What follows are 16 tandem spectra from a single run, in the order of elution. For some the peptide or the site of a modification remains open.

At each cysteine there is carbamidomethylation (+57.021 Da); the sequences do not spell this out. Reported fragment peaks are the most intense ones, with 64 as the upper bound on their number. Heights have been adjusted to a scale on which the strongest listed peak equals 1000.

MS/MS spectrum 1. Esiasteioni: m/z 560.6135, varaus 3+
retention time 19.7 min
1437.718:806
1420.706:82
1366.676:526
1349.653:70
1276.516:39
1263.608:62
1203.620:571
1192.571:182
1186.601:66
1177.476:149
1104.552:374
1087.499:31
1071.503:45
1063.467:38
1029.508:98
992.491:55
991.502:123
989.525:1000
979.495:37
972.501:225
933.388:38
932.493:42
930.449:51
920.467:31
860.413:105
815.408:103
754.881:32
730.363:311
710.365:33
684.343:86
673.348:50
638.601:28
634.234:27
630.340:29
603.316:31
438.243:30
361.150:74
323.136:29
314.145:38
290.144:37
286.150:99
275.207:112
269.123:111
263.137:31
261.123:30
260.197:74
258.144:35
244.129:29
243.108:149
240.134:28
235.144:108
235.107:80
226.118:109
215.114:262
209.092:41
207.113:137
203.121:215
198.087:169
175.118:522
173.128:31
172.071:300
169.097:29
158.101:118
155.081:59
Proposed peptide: no reliable match
Neutral mass: 1678.819 Da

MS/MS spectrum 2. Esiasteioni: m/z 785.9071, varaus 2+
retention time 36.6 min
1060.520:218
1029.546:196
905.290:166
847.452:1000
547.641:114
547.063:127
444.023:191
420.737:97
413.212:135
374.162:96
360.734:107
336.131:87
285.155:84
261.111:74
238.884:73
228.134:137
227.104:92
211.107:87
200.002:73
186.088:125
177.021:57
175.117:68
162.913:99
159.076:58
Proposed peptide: VQGQVPDPGASSLTSK 90%
Calculated mass: 1569.7999 Da
Bond coverage: 4 of 15
Neutral mass: 1569.800 Da
Peak identities:
159.08 → internal AS
186.09 → internal QG
211.11 → b2-NH3
228.13 → b2
285.16 → b3
413.21 → b4
847.45 → y9

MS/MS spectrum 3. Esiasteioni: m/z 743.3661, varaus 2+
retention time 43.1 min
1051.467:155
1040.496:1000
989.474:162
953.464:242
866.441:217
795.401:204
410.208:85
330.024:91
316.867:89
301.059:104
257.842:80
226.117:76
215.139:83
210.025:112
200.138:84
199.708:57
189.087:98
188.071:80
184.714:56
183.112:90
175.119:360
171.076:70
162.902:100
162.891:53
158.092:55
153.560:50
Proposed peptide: STGSLSSASYGIAER 90%
Calculated mass: 1484.7107 Da
Bond coverage: 6 of 14
Neutral mass: 1484.718 Da
Peak identities:
158.09 → y1-NH3
171.08 → b2-H2O
175.12 → y1
189.09 → b2
795.40 → y7
866.44 → y8
953.46 → y9
1040.50 → y10

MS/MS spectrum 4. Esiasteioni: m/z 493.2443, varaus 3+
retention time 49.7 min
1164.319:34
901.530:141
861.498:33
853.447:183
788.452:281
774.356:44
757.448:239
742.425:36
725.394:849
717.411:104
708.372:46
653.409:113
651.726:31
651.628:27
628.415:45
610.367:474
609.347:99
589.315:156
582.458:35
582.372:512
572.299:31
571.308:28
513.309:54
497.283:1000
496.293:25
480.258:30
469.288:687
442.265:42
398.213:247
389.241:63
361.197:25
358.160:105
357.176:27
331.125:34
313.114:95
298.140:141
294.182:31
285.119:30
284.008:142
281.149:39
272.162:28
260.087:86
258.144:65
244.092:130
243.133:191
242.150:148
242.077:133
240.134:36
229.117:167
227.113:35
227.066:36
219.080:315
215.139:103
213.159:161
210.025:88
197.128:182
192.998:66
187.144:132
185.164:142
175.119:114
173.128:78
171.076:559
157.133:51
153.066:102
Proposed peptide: no confident match
Neutral mass: 1476.711 Da

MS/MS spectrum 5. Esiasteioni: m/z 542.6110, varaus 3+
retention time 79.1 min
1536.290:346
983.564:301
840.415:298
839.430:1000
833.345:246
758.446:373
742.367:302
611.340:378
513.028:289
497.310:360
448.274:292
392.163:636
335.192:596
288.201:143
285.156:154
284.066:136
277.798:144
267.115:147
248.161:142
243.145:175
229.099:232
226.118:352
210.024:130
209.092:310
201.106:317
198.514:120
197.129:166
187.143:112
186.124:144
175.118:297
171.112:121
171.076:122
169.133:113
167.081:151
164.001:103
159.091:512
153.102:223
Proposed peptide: MGLNKGWPMYLSTK 90%
Calculated mass: 1624.8106 Da
Bond coverage: 6 of 13
Neutral mass: 1624.811 Da
Peak identities:
159.09 → Imm-W
248.16 → y2
285.16 → internal GLN
335.19 → y3
392.16 → internal PMY
448.27 → y4
611.34 → y5
742.37 → y6
839.43 → y7

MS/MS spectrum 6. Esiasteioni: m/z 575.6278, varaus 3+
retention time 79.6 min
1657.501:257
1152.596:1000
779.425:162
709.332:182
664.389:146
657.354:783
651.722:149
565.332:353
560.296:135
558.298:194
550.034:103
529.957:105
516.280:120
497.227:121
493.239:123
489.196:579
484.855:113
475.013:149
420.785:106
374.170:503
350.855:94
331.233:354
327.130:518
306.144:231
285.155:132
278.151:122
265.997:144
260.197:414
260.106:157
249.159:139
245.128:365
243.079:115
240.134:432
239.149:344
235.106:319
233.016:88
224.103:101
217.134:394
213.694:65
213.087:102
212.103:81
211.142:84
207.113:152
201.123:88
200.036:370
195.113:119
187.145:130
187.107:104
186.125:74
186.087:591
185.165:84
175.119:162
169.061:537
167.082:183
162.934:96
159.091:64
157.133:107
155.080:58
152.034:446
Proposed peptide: GQMQKPFEDVSFALK 90%
Calculated mass: 1723.8603 Da
Bond coverage: 6 of 14
Neutral mass: 1723.862 Da
Peak identities:
169.06 → b2-NH3
186.09 → b2
260.20 → y2
306.14 → internal SFA
331.23 → y3
374.17 → internal PFE
489.20 → internal PFED
565.33 → y5
779.43 → y7
1152.60 → y10

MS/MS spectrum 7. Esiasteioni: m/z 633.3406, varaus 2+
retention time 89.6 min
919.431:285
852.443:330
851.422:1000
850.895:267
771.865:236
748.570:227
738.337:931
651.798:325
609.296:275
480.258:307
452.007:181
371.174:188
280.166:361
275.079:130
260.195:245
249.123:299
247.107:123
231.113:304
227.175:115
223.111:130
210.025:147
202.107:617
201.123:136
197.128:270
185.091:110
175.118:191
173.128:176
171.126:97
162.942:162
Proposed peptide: LTTVLEEAFSR 95%
Calculated mass: 1264.6663 Da
Bond coverage: 5 of 10
Neutral mass: 1264.667 Da
Peak identities:
175.12 → y1
197.13 → b2-H2O
480.26 → y4
609.30 → y5
738.34 → y6
851.42 → y7

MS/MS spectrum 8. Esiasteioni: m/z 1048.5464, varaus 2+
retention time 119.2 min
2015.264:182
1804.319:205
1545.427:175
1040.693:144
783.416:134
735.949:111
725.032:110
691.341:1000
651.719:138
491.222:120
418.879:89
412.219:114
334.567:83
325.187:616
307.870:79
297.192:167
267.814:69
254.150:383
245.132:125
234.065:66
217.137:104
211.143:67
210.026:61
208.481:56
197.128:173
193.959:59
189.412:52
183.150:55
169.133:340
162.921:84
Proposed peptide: no reliable match
Neutral mass: 2095.078 Da

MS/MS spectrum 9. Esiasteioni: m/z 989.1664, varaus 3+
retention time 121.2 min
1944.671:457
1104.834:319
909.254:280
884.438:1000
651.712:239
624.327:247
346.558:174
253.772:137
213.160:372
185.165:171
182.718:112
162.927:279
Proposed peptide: IVVEEGKQILVGDIGDSVDDPYACFVK 60% or other 40%
Neutral mass: 2964.477 Da
Peak identities:
185.17 → a2
213.16 → b2
624.33 → y5
884.44 → y7

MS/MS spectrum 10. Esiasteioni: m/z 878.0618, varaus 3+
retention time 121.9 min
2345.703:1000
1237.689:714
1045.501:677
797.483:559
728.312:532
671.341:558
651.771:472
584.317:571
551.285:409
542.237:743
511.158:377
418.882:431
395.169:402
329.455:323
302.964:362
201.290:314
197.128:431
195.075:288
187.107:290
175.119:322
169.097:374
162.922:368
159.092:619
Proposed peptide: [Acetyl]-ASHGFWFLGAENASGDGSQSPNTPR 90%
Calculated mass: 2631.1738 Da
Bond coverage: 7 of 24
Neutral mass: 2631.164 Da
Peak identities:
159.09 → Imm-W
175.12 → y1
395.17 → b4
542.24 → b5
584.32 → y5
671.34 → y6
728.31 → b6
1045.50 → b9

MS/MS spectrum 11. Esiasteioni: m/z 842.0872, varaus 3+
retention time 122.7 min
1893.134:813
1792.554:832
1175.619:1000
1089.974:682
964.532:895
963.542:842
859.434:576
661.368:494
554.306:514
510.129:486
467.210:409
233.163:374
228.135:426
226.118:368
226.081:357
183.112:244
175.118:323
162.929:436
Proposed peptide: LNENFLVDFGAEPDGPALAHELR 60% or other 40%
Neutral mass: 2523.240 Da
Peak identities:
175.12 → y1
226.12 → internal GPA
228.14 → b2
554.31 → y4
963.54 → y9
1175.62 → y11

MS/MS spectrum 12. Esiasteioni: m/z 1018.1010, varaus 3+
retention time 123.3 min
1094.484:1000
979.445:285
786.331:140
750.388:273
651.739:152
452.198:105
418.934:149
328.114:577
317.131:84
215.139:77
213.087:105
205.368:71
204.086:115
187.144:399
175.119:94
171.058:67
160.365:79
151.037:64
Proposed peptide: TLDPDDMVYCGVYDNSLDNDNYNLAR 60% or other 40%
Neutral mass: 3051.281 Da
Peak identities:
175.12 → y1
187.14 → a2
213.09 → internal DP
215.14 → b2
328.11 → internal DPD
750.39 → y6
979.45 → y8
1094.48 → y9

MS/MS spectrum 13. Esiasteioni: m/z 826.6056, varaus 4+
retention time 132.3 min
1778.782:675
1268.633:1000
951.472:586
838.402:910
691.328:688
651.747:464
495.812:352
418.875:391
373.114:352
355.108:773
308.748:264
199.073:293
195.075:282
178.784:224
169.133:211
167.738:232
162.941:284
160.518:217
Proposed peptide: ETCASESGHPTSCCSAAELMSVLFFHTMR 60% or other 40%
Neutral mass: 3302.393 Da
Peak identities:
373.11 → b3-H2O
691.33 → y5
838.40 → y6
951.47 → y7
1268.63 → y10

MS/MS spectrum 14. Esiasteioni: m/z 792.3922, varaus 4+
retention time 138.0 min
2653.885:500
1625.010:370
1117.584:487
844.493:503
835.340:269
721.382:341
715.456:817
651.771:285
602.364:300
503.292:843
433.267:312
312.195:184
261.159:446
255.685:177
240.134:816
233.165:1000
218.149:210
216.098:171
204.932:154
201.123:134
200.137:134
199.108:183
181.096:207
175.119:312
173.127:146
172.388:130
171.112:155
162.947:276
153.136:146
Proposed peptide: unknown
Neutral mass: 3165.540 Da

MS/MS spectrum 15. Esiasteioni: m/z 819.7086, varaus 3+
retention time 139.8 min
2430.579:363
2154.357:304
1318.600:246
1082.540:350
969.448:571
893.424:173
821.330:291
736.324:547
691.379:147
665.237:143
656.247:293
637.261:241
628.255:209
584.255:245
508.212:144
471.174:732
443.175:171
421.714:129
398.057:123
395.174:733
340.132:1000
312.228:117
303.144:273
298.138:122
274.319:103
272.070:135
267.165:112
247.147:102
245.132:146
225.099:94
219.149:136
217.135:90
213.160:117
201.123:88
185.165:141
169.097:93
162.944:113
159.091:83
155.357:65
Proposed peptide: none found
Neutral mass: 2456.104 Da

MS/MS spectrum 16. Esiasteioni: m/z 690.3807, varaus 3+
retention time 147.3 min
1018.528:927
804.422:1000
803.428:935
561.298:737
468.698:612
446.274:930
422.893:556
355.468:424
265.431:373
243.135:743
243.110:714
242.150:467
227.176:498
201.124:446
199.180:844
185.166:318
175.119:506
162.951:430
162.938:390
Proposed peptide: LINQVLELQNTLEDLSAR 90%
Calculated mass: 2068.1164 Da
Bond coverage: 6 of 17
Neutral mass: 2068.120 Da
Peak identities:
175.12 → y1
199.18 → a2
201.12 → internal LS
227.18 → b2
242.15 → internal LQ
243.11 → internal NQ
243.14 → internal LE
446.27 → y4
561.30 → y5
803.43 → y7
1018.53 → y9

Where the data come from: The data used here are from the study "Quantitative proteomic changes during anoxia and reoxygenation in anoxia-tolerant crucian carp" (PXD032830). Protein digestion was performed with trypsin. The instrument was Q Exactive.